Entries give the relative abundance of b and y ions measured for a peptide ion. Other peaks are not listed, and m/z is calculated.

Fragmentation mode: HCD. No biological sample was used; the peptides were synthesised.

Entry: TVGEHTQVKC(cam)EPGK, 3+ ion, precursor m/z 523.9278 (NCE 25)
201.123=14.0 (b2)
301.187=4.0 (y3)
523.769=2.0 (y9^2)
590.260=1.0 (y5)
592.298=5.0 (y10^2)
635.298=3.0 (b11^2)
656.819=2.0 (y11^2)
685.330=100.0 (y12^2)
734.864=3.0 (y13^2)

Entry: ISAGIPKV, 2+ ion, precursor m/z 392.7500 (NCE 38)
118.086=3.0 (y1)
201.123=9.0 (b2)
246.181=39.0 (y2)
329.182=3.0 (b4)
343.234=100.0 (y3)
456.318=1.0 (y4)
513.340=3.0 (y5)
584.377=3.0 (y6)
671.409=5.0 (y7)

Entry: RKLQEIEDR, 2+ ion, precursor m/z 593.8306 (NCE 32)
175.119=100.0 (y1)
290.146=77.8 (y2)
515.780=11.1 (y8^2)
532.273=11.1 (y4)
655.389=22.2 (b5)
897.515=55.6 (b7)
1012.542=66.7 (b8)
1030.553=33.3 (y8)

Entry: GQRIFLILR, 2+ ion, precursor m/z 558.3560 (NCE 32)
175.119=100.0 (y1)
186.087=27.0 (b2)
288.203=15.0 (y2)
342.188=19.0 (b3)
358.216=8.0 (b6^2)
401.287=11.0 (y3)
414.758=4.0 (b7^2)
455.272=5.0 (b4)
465.816=8.0 (y7^2)
514.371=16.0 (y4)
602.341=9.0 (b5)
661.440=50.0 (y5)
715.425=39.0 (b6)
774.524=47.0 (y6)
828.509=60.0 (b7)
941.593=43.0 (b8)

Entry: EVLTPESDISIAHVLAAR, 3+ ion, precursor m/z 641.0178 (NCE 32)
175.119=6.0 (y1)
229.118=39.0 (b2)
246.156=3.0 (y2)
317.193=9.0 (y3)
333.706=4.0 (y6^2)
342.202=12.0 (b3)
369.224=2.0 (y7^2)
425.767=1.0 (y8^2)
430.277=17.0 (y4)
443.250=7.0 (b4)
469.283=5.0 (y9^2)
525.825=7.0 (y10^2)
529.346=14.0 (y5)
583.338=3.0 (y11^2)
626.854=25.0 (y12^2)
666.405=25.0 (y6)
691.375=14.0 (y13^2)
737.442=35.0 (y7)
739.902=100.0 (y14^2)
790.426=15.0 (y15^2)
838.449=2.0 (b16^2)
846.968=2.0 (y16^2)
850.526=12.0 (y8)
937.558=41.0 (y9)
1050.642=11.0 (y10)
1165.669=4.0 (y11)
1252.701=15.0 (y12)
1381.743=4.0 (y13)
1478.796=2.0 (y14)

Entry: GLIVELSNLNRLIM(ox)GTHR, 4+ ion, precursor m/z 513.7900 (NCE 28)
171.113=25.0 (b2)
175.119=6.0 (y1)
284.197=79.0 (b3)
309.145=5.0 (y5^2)
365.687=3.0 (y6^2)
383.265=35.0 (b4)
413.226=2.0 (y3)
447.579=3.0 (y11^3)
470.247=13.0 (y4)
476.589=11.0 (y12^3)
500.279=6.0 (y8^2)
512.308=3.0 (b5)
514.284=31.0 (y13^3)
557.301=45.0 (y9^2)
590.321=23.0 (y15^3)
613.843=26.0 (y10^2)
617.282=21.0 (y5)
628.016=7.0 (y16^3)
670.864=35.0 (y11^2)
714.380=100.0 (y12^2)
730.366=5.0 (y6)
770.922=88.0 (y13^2)
835.444=72.0 (y14^2)
884.978=9.0 (y15^2)

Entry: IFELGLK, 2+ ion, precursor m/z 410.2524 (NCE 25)
147.113=4.0 (y1)
260.197=2.0 (y2)
261.160=13.0 (b2)
317.218=7.0 (y3)
353.710=3.0 (y6^2)
390.202=2.0 (b3)
430.302=13.0 (y4)
559.345=60.0 (y5)
706.413=100.0 (y6)

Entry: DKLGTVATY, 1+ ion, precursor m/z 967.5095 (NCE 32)
244.129=67.0 (b2)
283.129=24.0 (y2)
357.213=47.0 (b3)
414.235=25.0 (b4)
515.282=53.0 (b5)
614.351=100.0 (b6)
685.388=86.0 (b7)
786.436=46.0 (b8)

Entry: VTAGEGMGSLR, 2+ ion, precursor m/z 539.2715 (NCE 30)
175.119=4.0 (y1)
201.123=28.0 (b2)
288.203=2.0 (y2)
329.182=3.0 (b4)
375.235=2.0 (y3)
403.695=2.0 (y8^2)
432.257=18.0 (y4)
439.213=4.0 (y9^2)
489.737=5.0 (y10^2)
563.297=8.0 (y5)
620.318=50.0 (y6)
749.361=14.0 (y7)
806.383=57.0 (y8)
877.420=100.0 (y9)
978.467=23.0 (y10)